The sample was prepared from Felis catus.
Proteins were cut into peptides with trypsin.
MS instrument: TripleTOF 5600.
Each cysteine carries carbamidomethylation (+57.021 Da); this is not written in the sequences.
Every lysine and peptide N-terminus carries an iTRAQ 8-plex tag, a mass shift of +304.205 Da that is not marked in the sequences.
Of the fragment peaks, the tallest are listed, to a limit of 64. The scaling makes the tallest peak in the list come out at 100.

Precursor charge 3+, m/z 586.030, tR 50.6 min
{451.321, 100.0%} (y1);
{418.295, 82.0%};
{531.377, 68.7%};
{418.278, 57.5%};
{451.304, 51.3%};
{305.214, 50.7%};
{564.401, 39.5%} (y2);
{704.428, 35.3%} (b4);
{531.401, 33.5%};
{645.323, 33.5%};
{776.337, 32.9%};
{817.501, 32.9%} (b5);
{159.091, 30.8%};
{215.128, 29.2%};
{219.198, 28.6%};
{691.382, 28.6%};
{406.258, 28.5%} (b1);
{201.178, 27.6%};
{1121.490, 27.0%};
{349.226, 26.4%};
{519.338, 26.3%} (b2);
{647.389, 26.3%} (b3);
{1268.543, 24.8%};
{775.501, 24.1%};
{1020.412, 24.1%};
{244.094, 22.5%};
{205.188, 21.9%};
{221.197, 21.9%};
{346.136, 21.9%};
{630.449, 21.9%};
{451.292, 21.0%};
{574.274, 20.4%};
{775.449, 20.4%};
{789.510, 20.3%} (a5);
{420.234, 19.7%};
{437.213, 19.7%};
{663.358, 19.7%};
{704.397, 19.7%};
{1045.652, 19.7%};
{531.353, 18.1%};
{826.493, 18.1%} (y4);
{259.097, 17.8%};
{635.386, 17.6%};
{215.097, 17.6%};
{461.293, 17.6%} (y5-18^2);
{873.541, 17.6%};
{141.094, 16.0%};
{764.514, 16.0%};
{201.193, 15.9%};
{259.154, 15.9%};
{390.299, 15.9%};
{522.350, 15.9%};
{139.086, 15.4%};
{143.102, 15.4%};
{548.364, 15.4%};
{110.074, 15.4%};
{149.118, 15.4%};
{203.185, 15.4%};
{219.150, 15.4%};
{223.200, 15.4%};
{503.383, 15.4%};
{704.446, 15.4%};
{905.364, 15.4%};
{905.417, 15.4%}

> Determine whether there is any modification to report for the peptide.
The answer is no.

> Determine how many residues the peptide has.
Length: 10 residues.

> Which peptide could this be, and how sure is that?
TIQGLIDFIK (prob. 0.99)

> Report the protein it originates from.
Ubiquitin-like protein ATG12 (ATG12, A0ABI7ZNE6), residues 80 to 89.

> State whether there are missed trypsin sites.
Count: 0.